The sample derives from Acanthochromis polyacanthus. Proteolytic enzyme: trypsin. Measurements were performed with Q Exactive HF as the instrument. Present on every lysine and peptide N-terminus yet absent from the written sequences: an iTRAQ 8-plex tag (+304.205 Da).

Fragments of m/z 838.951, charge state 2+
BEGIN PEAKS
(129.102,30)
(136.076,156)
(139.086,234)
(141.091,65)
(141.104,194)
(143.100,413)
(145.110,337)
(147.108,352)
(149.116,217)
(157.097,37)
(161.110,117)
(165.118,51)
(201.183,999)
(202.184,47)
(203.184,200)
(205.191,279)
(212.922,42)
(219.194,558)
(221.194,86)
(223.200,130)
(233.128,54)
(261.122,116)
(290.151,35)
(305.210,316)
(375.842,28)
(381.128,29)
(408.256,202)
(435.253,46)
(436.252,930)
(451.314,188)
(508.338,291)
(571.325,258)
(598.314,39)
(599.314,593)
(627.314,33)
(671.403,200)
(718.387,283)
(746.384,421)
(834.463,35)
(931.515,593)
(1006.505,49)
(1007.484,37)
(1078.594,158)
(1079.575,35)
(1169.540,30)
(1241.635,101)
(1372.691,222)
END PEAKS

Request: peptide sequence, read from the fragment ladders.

Neutral mass 1675.887 Da (precursor m/z 838.951, 2+).

y ladder from the C-terminus, baseline water + proton = 19.018:
y1 451.314: +432.296 = K(+304.21)
y2 508.338: +57.024 = G
y3 671.403: +163.065 = Y
y4 834.463: +163.060 = Y
y5 931.515: +97.052 = P
y6 1078.594: +147.079 = F
Delta (MH+ - last y): 598.30 = a gap consistent with F + M(+15.99), or M + Y, after taking off the terminal +304.21

Here is the b series, read from the N-terminus and starting from a proton (1.007):
b1 436.252: +435.245 = M with the terminal +304.21
b2 599.314: +163.062 = Y
b3 746.384: +147.070 = F
b5 1006.505: +260.121 = a gap consistent with L/I + M(+15.99), or P + Y
Step from the final b ion to the whole peptide (MH+ - H2O): 652.38 = unidentified residues

The peptide assignment is MYFPYYGK, for which the calculated mass is 1675.889 Da.

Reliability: near certain, 99%
Explained peaks: 436.252 b1+ | 931.515 y5+ | 599.314 b2+ | 746.384 b3+ | 305.210 intact tag | 508.338 y2+ | 718.387 a3+ | 571.325 a2+ | 408.256 a1+ | 671.403 y3+ | 451.314 y1+ | 1078.594 y6+ | 136.076 imm Y | 261.122 int(PY) | 1241.635 y7+ | 233.128 int(PY-CO) | 1006.505 b5+ | 834.463 y4+